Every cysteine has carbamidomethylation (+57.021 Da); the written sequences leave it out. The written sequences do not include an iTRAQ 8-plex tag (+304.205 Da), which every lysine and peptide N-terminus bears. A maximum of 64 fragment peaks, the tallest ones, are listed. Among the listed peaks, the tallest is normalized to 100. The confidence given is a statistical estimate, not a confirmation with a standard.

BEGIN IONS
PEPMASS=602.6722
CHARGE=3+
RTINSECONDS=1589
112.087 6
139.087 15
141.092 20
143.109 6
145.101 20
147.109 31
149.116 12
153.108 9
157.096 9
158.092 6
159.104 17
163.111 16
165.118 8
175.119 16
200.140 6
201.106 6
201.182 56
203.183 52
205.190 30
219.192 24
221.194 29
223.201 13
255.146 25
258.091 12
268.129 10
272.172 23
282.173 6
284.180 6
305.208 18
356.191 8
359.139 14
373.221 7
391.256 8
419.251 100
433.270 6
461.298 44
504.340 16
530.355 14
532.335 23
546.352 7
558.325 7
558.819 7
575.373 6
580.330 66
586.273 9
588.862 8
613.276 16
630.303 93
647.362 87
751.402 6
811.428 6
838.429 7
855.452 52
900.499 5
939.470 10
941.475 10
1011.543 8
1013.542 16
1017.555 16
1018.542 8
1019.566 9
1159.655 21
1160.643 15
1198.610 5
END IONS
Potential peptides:
  NIDPKPCTPR (99%)
Calculated monoisotopic mass: 1805.0079 Da; Error: -7.3 ppm; Share of listed intensity explained: 45%; Cleavages seen: 7 of 9; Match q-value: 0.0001; Observed mass: 1804.995 Da
What each peak is:
imm R-NH3: 112.09
y1-NH3: 158.09
y1: 175.12
y2-NH3: 255.15
int. PC: 258.09
y2: 272.17
y3-NH3: 356.19
int. PCT: 359.14
y3: 373.22
a1: 391.26
b1: 419.25
a2: 504.34
b2: 532.34
y7++: 580.33
b5++: 588.86
y5-NH3: 613.28
y5: 630.30
b3: 647.36
y7: 1159.66

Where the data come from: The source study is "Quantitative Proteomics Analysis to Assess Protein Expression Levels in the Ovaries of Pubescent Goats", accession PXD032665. Sampled organism(s): Capra hircus. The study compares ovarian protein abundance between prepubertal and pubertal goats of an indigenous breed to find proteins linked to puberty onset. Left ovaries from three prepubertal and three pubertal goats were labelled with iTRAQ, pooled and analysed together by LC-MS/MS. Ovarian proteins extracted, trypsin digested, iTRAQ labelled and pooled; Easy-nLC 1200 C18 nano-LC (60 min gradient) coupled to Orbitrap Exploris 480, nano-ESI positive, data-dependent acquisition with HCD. Experimental condition: strain: Anhui white goat; material: ovary; itraq mix: prepubertal and pubertal ovaries. Proteins were proteolysed with trypsin.